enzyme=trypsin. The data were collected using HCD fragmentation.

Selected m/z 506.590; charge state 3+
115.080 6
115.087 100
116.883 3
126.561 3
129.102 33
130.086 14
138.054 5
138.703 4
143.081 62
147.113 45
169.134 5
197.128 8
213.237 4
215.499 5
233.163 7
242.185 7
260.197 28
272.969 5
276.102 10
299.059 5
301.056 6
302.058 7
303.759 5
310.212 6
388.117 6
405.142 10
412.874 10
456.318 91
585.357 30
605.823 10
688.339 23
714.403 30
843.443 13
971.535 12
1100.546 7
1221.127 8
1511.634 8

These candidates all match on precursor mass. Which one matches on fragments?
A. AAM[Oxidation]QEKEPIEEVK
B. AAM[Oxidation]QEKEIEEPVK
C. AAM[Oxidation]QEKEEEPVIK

C, AAM[Oxidation]QEKEEEPVIK.

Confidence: 0.99
Assigned peaks: 115.087 = a2 | 456.318 = y4 | 143.081 = b2 | 147.113 = y1 | 129.102 = y1-H2O | 585.357 = y5 | 714.403 = y6 | 260.197 = y2 | 688.339 = y11²⁺ | 130.086 = y1-NH3 | 843.443 = y7 | 971.535 = y8 | 276.102 = int(M[Oxidation]Q) | 605.823 = y10-H2O²⁺ | 405.142 = int(M[Oxidation]QE) | 197.128 = int(PV) | 242.185 = y2-H2O | 310.212 = int(PVI) | 169.134 = int(PV-CO)